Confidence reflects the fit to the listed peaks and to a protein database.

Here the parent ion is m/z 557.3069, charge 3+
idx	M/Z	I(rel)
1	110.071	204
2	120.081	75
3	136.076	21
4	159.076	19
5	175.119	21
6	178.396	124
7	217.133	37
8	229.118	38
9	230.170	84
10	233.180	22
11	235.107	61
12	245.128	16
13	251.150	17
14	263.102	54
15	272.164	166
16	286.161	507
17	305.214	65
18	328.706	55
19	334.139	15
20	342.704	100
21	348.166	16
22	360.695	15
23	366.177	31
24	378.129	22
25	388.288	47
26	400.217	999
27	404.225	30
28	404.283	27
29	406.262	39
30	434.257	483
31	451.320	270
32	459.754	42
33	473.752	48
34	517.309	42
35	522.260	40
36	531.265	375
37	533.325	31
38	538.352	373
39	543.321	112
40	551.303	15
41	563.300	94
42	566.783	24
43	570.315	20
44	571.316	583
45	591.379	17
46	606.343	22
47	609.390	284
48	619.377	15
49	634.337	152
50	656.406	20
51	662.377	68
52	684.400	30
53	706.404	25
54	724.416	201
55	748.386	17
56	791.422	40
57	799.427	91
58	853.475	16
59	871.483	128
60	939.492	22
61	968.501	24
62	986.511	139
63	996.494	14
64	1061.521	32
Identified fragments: y1 +K[TMTpro] (451.32), y2 +S (538.35), y3 +A (609.39), y4 +D (724.42), y5 +F (871.48), y6 +D (986.51), b1 +[TMTpro]-E (434.26), b2 +H (571.32), b2^2 (286.16), b3 +L (684.40), b3^2 (342.70), b4 +D (799.43), b4^2 (400.22), b5^2 +F (473.75), b6 +D (1061.52), b6^2 (531.27), b7^2 +A (566.78), y3-H2O (591.38), y4-H2O (706.40), y5-H2O (853.48), y6-H2O (968.50), b6-H2O^2 (522.26), a1 (406.26), a2 (543.32), a3 (656.41), p-H2O^3 (551.30), int(AS) (159.08), int(LD) (229.12), int(DF-CO) (235.11), int(HL) (251.15), int(DF) (263.10), int(FDA) (334.14), int(HLD) (366.18), int(DFD) (378.13), immonium H (110.07), immonium F (120.08), intact tag (305.21)
Matches:
1. [TMTpro]-EHLDFDASK[TMTpro] [0.99]
Mods: a TMTpro tag on the N-terminus and a TMTpro tag on K9 | Mass error: +1.2 ppm | Explained intensity: 82% | Bond coverage: 8 of 8 | From protein: ADP-ribosylation factor GTPase-activating protein GCS1 (GCS1, P35197) | Position in protein: 131-139 | Measured neutral mass: 1668.899 Da

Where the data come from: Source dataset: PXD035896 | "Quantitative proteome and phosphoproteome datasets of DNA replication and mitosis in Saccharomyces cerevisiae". Source species: Saccharomyces cerevisiae. Sample details: strain: W303; material: cells; genotype: wild type; medium: YEPD (yeast extract, peptone, glucose); method: TMT isobaric labelling. Proteolysis: trypsin. Fragmentation used: HCD.